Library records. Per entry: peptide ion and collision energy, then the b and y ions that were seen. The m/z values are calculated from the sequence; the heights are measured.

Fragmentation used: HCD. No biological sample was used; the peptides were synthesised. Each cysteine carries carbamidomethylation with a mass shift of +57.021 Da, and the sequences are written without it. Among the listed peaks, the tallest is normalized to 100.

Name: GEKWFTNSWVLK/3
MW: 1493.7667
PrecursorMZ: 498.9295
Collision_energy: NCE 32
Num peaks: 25
147.11 86 y1
187.07 35 b2
251.13 1 b4(2+)
260.20 100 y2
273.18 3 y4(2+)
315.17 16 b3
316.69 4 y5(2+)
324.66 3 b5(2+)
359.27 77 y3
375.18 9 b6(2+)
424.24 2 y7(2+)
432.21 1 b7(2+)
475.72 2 b8(2+)
501.25 37 b4
545.34 47 y4
632.38 80 y5
648.31 39 b5
654.86 18 y10(2+)
746.42 76 y6
749.36 12 b6
847.47 25 y7
863.40 4 b7
950.44 5 b8
994.54 12 y8
1180.61 6 y9

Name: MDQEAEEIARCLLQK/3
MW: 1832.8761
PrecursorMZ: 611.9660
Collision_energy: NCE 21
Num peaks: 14
147.11 8 y1
247.07 34 b2
375.13 11 b3
444.76 2 y7(2+)
501.30 3 y8(2+)
504.18 8 b4
565.82 7 y9(2+)
575.21 2 b5
630.34 18 y10(2+)
665.86 45 y11(2+)
730.38 55 y12(2+)
794.41 81 y13(2+)
844.39 4 b14(2+)
851.93 100 y14(2+)

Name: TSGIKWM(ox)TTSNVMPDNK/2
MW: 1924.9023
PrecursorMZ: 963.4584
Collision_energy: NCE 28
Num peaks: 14
246.11 9 b3
261.16 28 y2
359.19 43 b4
473.24 100 y4
604.28 23 y5
784.37 18 y13(2+)
817.39 6 y7
820.40 7 b7
869.42 7 y15(2+)
1106.51 11 y10
1253.55 7 y11
1322.64 11 b12
1439.63 10 y12
1453.68 29 b13

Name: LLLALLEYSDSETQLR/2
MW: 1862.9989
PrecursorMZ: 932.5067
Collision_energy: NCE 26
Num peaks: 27
175.12 8 y1
227.18 33 b2
288.20 9 y2
340.26 31 b3
411.30 85 b4
416.26 7 y3
517.31 14 y4
524.38 65 b5
637.46 22 b6
646.35 7 y5
670.82 2 y11(2+)
727.36 2 y12(2+)
733.38 20 y6
766.51 18 b7
819.42 5 y14(2+)
848.41 31 y7
929.57 9 b8
935.44 73 y8
1016.60 4 b9
1098.51 90 y9
1131.63 2 b10
1218.66 1 b11
1227.55 100 y10
1340.63 70 y11
1453.72 23 y12
1524.75 12 y13
1637.84 3 y14

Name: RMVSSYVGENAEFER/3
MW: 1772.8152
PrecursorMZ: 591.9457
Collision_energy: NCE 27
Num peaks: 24
175.12 6 y1
304.16 5 y2
362.68 1 b6(2+)
383.18 3 y6(2+)
387.22 3 b3
412.21 5 b7(2+)
440.72 3 b8(2+)
451.23 20 y3
474.25 3 b4
525.75 4 y9(2+)
561.28 25 b5
562.26 9 b10(2+)
580.27 30 y4
597.78 13 b11(2+)
651.31 25 y5
724.34 100 b6
765.35 38 y6
823.41 37 b7
880.43 20 b8
894.40 12 y7
951.42 70 y8
1009.48 11 b9
1050.49 5 y9
1123.52 1 b10

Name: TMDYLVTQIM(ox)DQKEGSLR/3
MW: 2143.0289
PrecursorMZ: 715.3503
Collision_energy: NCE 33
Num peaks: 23
175.12 25 y1
233.10 54 b2
288.20 5 y2
348.12 100 b3
375.24 5 y3
432.26 41 y4
511.19 14 b4
540.26 22 y9(2+)
561.30 27 y5
596.80 22 y10(2+)
624.27 6 b5
660.83 24 y11(2+)
689.39 24 y6
711.36 97 y12(2+)
760.89 70 y13(2+)
817.45 78 y7
898.96 14 y15(2+)
932.48 48 y8
956.48 33 y16(2+)
1079.52 44 y9
1192.60 27 y10
1320.66 13 y11
1421.71 22 y12

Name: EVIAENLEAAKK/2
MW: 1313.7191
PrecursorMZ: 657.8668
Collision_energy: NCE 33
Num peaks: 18
147.11 9 y1
229.12 68 b2
275.21 12 y2
342.20 14 b3
346.24 10 y3
413.24 4 b4
417.28 21 y4
451.75 7 y8(2+)
487.27 14 y9(2+)
542.28 2 b5
543.81 24 y10(2+)
546.32 15 y5
593.35 2 y11(2+)
659.41 14 y6
773.45 38 y7
902.49 54 y8
973.53 100 y9
1086.62 46 y10

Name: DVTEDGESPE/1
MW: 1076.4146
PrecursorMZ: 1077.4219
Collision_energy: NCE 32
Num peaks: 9
215.10 22 b2
245.11 100 y2
316.15 23 b3
332.15 38 y3
445.19 7 b4
560.22 10 b5
617.24 9 b6
746.28 10 b7
833.32 7 b8

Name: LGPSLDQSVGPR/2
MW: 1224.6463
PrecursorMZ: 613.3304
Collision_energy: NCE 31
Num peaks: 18
171.11 4 b2
175.12 6 y1
268.17 1 b3
272.17 4 y2
329.19 23 y3
355.20 4 b4
428.26 6 y4
468.28 2 b5
515.29 16 y5
528.28 100 y10(2+)
556.79 26 y11(2+)
583.31 1 b6
643.35 27 y6
758.38 53 y7
871.46 29 y8
958.50 34 y9
1055.55 8 y10
1112.57 9 y11

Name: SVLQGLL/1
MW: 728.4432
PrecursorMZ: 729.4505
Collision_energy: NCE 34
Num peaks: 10
132.10 13 y1
187.11 100 b2
245.19 15 y2
300.19 62 b3
302.21 8 y3
428.25 12 b4
430.27 37 y4
485.27 57 b5
543.35 19 y5
598.36 10 b6

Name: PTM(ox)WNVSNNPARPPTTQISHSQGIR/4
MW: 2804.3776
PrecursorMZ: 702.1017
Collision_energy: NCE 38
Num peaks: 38
175.12 47 y1
199.11 32 b2
233.13 2 y6(3+)
288.20 4 y2
345.22 14 y3
346.14 30 b3
349.19 20 y6(2+)
392.71 16 y7(2+)
449.25 3 y8(2+)
473.28 19 y4
532.22 7 b4
560.32 88 y5
582.65 6 y16(3+)
620.67 3 y17(3+)
646.27 16 b5
662.85 6 y12(2+)
687.69 3 y19(3+)
697.37 63 y6
711.38 33 y13(2+)
745.33 8 b6
749.36 4 b20(3+)
784.41 100 y7
789.43 14 y14(2+)
824.95 6 y15(2+)
873.47 81 y16(2+)
897.49 34 y8
930.50 34 y17(2+)
987.52 24 y18(2+)
1025.55 10 y9
1031.03 76 y19(2+)
1080.57 24 y20(2+)
1126.60 6 y10
1137.59 26 y21(2+)
1227.64 3 y11
1230.63 5 y22(2+)
1324.70 5 y12
1384.64 2 b12
1421.75 27 y13

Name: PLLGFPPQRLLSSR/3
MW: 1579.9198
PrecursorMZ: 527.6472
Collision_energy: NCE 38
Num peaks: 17
175.12 11 y1
211.14 29 b2
262.15 2 y2
324.23 2 b3
349.18 2 y3
381.25 2 b4
462.27 3 y4
478.79 4 y8(2+)
527.31 44 y9(2+)
528.32 6 b5
575.35 4 y5
600.85 8 y10(2+)
629.36 59 y11(2+)
685.90 100 y12(2+)
742.44 36 y13(2+)
956.56 1 y8
1053.62 1 y9